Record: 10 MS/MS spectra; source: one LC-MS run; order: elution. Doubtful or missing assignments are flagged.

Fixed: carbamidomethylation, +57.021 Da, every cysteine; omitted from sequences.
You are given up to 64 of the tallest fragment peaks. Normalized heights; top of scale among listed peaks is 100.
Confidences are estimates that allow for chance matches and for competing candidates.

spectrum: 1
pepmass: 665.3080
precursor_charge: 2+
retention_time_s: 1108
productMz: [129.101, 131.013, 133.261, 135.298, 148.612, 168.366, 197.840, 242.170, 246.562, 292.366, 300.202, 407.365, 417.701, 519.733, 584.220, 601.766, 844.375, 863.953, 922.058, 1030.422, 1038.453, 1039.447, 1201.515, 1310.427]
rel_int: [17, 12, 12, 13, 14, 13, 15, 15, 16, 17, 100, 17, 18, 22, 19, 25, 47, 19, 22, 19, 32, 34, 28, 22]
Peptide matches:
  KYGHNEGDEPR[Dimethyl] (40%)
Fragment annotation: 300.202: y2; 519.733: y9++; 844.375: y7; 1030.422: b9; 1038.453: y9; 1039.447: y9 M+1; 1201.515: y10

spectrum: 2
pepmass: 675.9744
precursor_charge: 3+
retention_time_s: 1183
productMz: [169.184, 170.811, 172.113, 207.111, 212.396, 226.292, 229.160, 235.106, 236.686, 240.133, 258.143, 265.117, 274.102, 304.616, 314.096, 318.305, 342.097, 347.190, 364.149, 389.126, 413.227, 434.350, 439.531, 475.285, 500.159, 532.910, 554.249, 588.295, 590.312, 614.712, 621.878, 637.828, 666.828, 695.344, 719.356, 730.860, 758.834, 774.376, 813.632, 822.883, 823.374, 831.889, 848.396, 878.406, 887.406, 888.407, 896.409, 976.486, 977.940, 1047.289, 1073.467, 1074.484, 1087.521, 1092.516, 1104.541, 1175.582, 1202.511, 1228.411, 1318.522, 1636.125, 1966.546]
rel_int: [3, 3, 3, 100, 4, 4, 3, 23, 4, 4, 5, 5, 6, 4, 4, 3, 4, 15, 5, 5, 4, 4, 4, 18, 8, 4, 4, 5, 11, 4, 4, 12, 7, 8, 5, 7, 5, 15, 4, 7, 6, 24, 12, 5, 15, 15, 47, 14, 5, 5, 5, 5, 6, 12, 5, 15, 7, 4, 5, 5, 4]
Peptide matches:
  AYEDSADVAQKEEN[Deamidated]KAEK (99%)
Fragment annotation: 207.111: a2; 235.106: b2; 258.143: y2-H2O; 274.102: internal DSA; 347.190: y3; 364.149: b3; 389.126: internal DSAD; 475.285: y4; 588.295: y10++; 590.312: y5; 637.828: y11++; 695.344: y12++; 719.356: y6; 730.860: y13++; 774.376: y14++; 822.883: y15-H2O++; 823.374: y15-NH3++; 831.889: y15++; 848.396: y7; 887.406: y16-H2O++; 896.409: y16++; 976.486: y8; 977.940: y17++; 1087.521: y9-NH3; 1104.541: y9; 1175.582: y10

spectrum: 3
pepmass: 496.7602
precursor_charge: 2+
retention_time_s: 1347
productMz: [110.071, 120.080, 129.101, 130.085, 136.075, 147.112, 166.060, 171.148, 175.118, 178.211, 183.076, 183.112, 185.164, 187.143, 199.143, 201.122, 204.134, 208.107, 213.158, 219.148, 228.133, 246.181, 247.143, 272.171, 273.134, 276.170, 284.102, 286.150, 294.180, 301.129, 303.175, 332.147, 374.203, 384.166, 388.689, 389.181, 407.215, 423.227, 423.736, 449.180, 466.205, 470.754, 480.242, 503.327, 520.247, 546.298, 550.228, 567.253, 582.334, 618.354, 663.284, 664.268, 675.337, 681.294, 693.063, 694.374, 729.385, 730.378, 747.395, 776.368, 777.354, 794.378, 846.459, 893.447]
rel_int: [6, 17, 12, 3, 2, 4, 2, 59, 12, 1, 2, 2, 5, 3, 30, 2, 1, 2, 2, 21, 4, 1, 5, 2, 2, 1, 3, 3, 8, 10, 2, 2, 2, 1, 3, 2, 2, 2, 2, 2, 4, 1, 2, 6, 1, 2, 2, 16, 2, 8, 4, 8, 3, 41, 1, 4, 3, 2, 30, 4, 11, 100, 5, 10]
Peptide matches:
  VVLNTM[Dioxidation]QR (90%)
Fragment annotation: 171.148: a2; 175.118: y1; 185.164: internal VL-CO; 199.143: b2; 213.158: internal VL; 228.133: internal LN; 286.150: y2-NH3; 303.175: y2; 332.147: y5-H2O++; 388.689: y6-H2O++; 389.181: y6-NH3++; 449.180: y3-NH3; 466.205: y3; 550.228: y4-NH3; 567.253: y4; 663.284: y5-H2O; 664.268: y5-NH3; 681.294: y5; 776.368: y6-H2O; 777.354: y6-NH3; 794.378: y6; 893.447: y7

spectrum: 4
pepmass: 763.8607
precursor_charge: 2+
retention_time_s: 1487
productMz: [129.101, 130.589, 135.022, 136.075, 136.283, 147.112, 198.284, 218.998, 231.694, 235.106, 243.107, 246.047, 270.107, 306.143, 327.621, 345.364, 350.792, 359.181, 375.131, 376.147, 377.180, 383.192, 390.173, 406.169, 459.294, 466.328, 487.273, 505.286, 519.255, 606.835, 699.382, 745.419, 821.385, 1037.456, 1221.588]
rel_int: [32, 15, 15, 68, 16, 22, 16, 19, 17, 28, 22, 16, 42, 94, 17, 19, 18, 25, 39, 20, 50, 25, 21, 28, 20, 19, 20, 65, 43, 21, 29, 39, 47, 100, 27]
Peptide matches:
  AAYAISEGGSDW[Oxidation]RK (40%)
Fragment annotation: 129.101: y1-H2O; 136.075: immonium Y; 147.112: y1; 235.106: internal AY; 306.143: b3; 359.181: internal W[Oxidation]R; 377.180: b4; 487.273: y3-H2O; 505.286: y3; 821.385: y7; 1037.456: y9; 1221.588: y11

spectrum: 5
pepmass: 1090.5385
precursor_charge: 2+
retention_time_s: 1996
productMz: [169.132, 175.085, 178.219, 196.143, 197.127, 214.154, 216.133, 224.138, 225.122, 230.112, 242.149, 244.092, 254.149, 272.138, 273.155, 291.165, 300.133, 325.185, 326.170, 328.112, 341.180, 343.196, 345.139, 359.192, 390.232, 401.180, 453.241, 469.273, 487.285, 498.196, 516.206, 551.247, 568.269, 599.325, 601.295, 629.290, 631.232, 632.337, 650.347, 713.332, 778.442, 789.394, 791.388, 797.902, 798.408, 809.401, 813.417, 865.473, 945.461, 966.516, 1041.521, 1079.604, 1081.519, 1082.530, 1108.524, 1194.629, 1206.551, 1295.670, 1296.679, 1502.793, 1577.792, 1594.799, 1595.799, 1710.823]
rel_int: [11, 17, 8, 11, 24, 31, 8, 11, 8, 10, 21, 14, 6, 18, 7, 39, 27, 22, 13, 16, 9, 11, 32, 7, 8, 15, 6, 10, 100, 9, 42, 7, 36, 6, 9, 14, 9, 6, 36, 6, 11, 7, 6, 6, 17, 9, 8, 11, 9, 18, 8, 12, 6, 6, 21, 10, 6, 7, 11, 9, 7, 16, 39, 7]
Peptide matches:
  QLTQDPW[Oxidation]TDITSKYPVGSK (70%)
Fragment annotation: 169.132: internal PV-CO; 197.127: internal PV; 214.154: a2; 216.133: y2-H2O; 224.138: b2-H2O; 225.122: b2-NH3; 230.112: internal TQ; 242.149: b2; 244.092: internal QD; 254.149: internal PVG; 272.138: internal PW[Oxidation]-CO; 273.155: y3-H2O; 291.165: y3; 300.133: internal PW[Oxidation]; 325.185: b3-H2O; 326.170: b3-NH3; 341.180: internal PVGS; 343.196: b3; 345.139: internal TQD; 390.232: y4; 401.180: internal PW[Oxidation]T; 453.241: b4-H2O; 469.273: y5-H2O; 487.285: y5; 516.206: internal DPW[Oxidation]T; 568.269: b5-H2O; 629.290: internal PW[Oxidation]TDI; 632.337: y6-H2O; 650.347: y6; 778.442: y7; 789.394: y14-NH3++; 797.902: y14++; 865.473: y8; 945.461: b16++; 966.516: y9; 1079.604: y10; 1194.629: y11; 1295.670: y12; 1296.679: y12 M+1; 1594.799: y14

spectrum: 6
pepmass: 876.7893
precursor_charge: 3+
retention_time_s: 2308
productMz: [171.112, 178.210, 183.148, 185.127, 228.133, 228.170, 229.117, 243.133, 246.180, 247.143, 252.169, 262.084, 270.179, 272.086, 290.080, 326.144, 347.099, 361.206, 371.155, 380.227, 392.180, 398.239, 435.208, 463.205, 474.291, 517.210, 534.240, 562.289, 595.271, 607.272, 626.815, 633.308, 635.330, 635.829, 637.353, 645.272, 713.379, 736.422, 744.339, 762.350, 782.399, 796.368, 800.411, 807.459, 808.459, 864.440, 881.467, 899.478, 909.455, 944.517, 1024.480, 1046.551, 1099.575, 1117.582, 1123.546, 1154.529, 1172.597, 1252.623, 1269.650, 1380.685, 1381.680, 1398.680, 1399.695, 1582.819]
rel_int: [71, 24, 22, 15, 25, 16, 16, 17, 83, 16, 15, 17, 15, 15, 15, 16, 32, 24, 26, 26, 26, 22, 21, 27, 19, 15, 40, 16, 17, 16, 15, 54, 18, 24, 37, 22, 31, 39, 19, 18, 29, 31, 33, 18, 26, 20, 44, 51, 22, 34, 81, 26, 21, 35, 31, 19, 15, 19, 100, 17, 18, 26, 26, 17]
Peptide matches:
  [Acetyl]-KVQLSDSVFAIEPNNHAVYLDVK (90%)
Fragment annotation: 171.112: b1; 185.127: internal AI; 228.133: internal VQ; 228.170: y2-H2O; 229.117: internal LD; 243.133: internal IE; 246.180: y2; 247.143: internal VF; 252.169: b2-H2O; 270.179: b2; 326.144: internal PNN; 361.206: y3; 380.227: b3-H2O; 392.180: internal YLD; 398.239: b3; 463.205: internal PNNH; 474.291: y4; 534.240: internal PNNHA; 626.815: y11-NH3++; 633.308: internal PNNHAV; 635.330: y11++; 635.829: y11++ M+1; 637.353: y5; 713.379: b6; 736.422: y6; 782.399: b7-H2O; 800.411: b7; 807.459: y7; 881.467: b8-H2O; 899.478: b8; 944.517: y8; 1046.551: b9; 1099.575: b10-H2O; 1117.582: b10; 1172.597: y10; 1252.623: y11-NH3; 1269.650: y11; 1380.685: y12-H2O; 1381.680: y12-NH3; 1398.680: y12; 1399.695: y12 M+1; 1582.819: y14

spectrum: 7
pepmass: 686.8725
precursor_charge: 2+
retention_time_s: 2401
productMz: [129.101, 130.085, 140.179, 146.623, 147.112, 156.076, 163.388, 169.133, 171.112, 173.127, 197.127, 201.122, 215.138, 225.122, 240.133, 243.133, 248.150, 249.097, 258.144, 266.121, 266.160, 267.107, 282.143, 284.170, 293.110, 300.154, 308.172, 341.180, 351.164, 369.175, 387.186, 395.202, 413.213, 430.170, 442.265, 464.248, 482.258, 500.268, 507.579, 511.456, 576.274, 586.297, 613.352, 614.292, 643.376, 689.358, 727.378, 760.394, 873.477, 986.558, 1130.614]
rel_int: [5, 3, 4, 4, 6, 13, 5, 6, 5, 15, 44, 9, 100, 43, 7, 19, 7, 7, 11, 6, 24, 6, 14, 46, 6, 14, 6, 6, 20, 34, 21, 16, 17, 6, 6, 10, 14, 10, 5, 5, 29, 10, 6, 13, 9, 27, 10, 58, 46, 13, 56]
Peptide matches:
  [Acetyl]-SLGSLIALYEHK (85%)
Fragment annotation: 129.101: y1-H2O; 130.085: y1-NH3; 147.112: y1; 171.112: internal LG; 173.127: internal SL-CO; 201.122: internal SL; 215.138: a2; 225.122: b2-H2O; 240.133: internal LGS-H2O; 243.133: b2; 249.097: internal EH-H2O; 258.144: internal LGS; 266.160: y2-H2O; 267.107: internal EH; 282.143: b3-H2O; 284.170: y2; 293.110: internal YE; 300.154: b3; 369.175: b4-H2O; 387.186: b4; 395.202: y3-H2O; 413.213: y3; 430.170: internal YEH; 482.258: b5-H2O; 500.268: b5; 576.274: y4; 613.352: b6; 689.358: y5; 760.394: y6; 873.477: y7; 986.558: y8; 1130.614: y10

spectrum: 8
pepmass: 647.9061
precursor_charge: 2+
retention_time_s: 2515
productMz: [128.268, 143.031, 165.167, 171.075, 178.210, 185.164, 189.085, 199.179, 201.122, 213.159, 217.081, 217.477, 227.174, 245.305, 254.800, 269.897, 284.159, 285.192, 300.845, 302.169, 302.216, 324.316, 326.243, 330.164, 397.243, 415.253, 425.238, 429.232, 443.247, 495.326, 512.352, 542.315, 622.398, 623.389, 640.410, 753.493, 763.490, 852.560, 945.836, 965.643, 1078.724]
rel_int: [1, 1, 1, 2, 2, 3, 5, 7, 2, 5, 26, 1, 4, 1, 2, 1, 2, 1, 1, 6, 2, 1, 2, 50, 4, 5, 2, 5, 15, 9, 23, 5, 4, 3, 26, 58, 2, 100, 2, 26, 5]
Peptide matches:
  TDLIVIQPLVR[Dimethyl] (90%)
Fragment annotation: 185.164: internal IV-CO; 189.085: a2; 199.179: internal LI-CO; 213.159: internal IV; 217.081: b2; 227.174: internal LI; 285.192: y2-NH3; 302.169: a3; 302.216: y2; 326.243: internal LIV; 330.164: b3; 415.253: a4; 425.238: b4-H2O; 443.247: b4; 495.326: y4-NH3; 512.352: y4; 542.315: b5; 623.389: y5-NH3; 640.410: y5; 753.493: y6; 852.560: y7; 965.643: y8; 1078.724: y9

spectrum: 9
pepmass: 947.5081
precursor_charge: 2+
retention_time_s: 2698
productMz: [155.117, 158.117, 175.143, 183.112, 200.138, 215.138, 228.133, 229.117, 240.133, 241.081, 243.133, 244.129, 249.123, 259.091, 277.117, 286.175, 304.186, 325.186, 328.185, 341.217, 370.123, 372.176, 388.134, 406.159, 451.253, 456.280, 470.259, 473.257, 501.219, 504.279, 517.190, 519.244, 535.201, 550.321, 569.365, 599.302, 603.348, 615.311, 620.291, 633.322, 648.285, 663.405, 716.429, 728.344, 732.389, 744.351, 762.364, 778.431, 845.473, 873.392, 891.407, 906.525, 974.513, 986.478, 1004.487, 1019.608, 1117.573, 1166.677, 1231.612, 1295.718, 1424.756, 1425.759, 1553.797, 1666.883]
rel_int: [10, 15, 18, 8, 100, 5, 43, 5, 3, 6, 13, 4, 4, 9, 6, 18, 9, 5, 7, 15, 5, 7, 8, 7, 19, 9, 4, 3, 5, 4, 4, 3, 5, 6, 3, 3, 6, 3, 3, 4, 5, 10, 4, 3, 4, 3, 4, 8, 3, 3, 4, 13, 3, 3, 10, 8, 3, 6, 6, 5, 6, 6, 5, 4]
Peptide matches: no reliable match

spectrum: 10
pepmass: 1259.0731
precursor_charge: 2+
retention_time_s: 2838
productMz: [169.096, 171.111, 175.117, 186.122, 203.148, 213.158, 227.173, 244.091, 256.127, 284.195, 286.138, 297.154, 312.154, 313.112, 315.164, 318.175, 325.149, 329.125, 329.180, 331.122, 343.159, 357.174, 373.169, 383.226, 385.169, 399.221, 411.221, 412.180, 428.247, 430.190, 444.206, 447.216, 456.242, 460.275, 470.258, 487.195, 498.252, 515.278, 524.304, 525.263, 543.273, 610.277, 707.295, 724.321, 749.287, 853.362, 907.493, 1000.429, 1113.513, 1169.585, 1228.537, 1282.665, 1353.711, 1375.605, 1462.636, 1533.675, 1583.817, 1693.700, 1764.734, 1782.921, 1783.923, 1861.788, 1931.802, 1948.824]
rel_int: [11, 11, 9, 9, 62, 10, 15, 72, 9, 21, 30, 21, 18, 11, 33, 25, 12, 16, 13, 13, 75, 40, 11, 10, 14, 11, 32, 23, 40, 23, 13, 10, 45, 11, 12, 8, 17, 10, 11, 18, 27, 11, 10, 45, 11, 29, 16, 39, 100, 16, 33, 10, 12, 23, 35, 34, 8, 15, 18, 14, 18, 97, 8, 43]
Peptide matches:
  GDAVLLSPACASFDLFENYEDR[Dimethyl] (90%)
Fragment annotation: 169.096: internal PA; 171.111: internal AV; 186.122: y1-NH3; 203.148: y1; 213.158: internal VL; 227.173: internal LL; 244.091: b3; 256.127: internal SPA; 284.195: internal AVL; 286.138: internal DAV; 315.164: a4; 318.175: y2; 325.149: b4-H2O; 329.125: internal PAC; 343.159: b4; 399.221: internal DAVL; 428.247: a5; 430.190: y3-NH3; 447.216: y3; 456.242: b5; 487.195: internal PACAS; 610.277: y4; 707.295: y5-NH3; 724.321: y5; 853.362: y6; 1000.429: y7; 1113.513: y8; 1228.537: y9; 1375.605: y10; 1462.636: y11; 1533.675: y12; 1693.700: y13; 1764.734: y14; 1861.788: y15; 1931.802: y16-NH3; 1948.824: y16

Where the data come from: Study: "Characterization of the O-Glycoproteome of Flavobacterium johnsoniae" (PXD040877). The material is from Flavobacterium johnsoniae UW101. Sample details: strain: UW101; material: soluble fraction; extract: SDS-PAGE gel bands, trypsin digest. The digest was prepared with trypsin. Data were collected on Orbitrap Fusion Lumos.